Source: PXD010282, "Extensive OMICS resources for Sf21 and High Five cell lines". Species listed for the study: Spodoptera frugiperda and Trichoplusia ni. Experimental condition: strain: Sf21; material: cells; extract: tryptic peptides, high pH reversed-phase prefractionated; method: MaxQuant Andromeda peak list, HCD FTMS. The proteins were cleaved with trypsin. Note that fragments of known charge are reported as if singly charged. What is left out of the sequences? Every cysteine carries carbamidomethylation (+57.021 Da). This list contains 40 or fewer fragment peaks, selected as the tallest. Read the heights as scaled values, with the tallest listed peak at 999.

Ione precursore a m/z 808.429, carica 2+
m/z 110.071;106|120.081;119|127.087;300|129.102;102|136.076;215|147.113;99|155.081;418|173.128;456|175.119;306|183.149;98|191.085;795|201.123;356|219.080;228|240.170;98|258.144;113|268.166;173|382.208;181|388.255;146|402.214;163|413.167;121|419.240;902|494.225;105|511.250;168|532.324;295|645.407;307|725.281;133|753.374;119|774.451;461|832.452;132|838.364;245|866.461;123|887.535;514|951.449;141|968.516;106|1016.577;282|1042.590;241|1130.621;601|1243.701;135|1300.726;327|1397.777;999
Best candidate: M[+15.9949]APGLNELEIIPFR [confident, 99%]
Molecular formula: C73H118N18O21S
Monoisotopic mass: 1614.8440 Da
Share of listed intensity explained: 67%
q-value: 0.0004
Observed mass: 1614.843 Da
Residues whose order the peaks leave open: M1-A2, P12-F13
Peak annotations: 175.119 y(1)+; 419.240 y(3)+; 532.324 y(4)+; 645.407 y(5)+; 774.451 y(6)+; 887.535 y(7)+; 1016.577 y(8)+; 1130.621 y(9)+; 1243.701 y(10)+; 1300.726 y(11)+; 1397.777 y(12)+; 219.080 b(2)+; 402.214 y(3)-NH3+; 155.081 b(2)-CH4SO+; 191.085 a(2)+; 268.166 int(PGL); 382.208 int(PGLN); 511.250 int(PGLNE); 120.081 immonium F